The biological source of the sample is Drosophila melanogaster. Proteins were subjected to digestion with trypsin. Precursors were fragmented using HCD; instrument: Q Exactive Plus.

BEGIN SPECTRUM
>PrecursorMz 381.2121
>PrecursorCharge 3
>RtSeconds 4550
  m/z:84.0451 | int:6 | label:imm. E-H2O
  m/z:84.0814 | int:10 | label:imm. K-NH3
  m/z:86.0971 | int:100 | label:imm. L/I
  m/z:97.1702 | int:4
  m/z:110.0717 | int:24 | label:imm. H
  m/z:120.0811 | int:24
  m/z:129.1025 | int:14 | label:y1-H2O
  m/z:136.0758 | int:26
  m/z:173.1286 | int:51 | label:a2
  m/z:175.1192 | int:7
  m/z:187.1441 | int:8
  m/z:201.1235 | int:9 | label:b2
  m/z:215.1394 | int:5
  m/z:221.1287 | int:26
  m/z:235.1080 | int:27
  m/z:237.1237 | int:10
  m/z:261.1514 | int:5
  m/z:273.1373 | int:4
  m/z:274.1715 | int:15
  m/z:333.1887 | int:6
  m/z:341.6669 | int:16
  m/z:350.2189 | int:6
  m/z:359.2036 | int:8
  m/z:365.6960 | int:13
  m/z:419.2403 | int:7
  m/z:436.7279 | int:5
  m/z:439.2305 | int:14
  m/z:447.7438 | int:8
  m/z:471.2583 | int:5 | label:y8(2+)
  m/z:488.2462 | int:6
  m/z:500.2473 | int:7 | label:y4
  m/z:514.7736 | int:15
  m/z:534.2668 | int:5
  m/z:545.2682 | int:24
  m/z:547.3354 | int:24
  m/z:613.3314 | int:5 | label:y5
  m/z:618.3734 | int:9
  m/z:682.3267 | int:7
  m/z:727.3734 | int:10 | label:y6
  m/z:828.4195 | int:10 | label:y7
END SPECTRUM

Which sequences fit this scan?
SIITNISHEK - 99%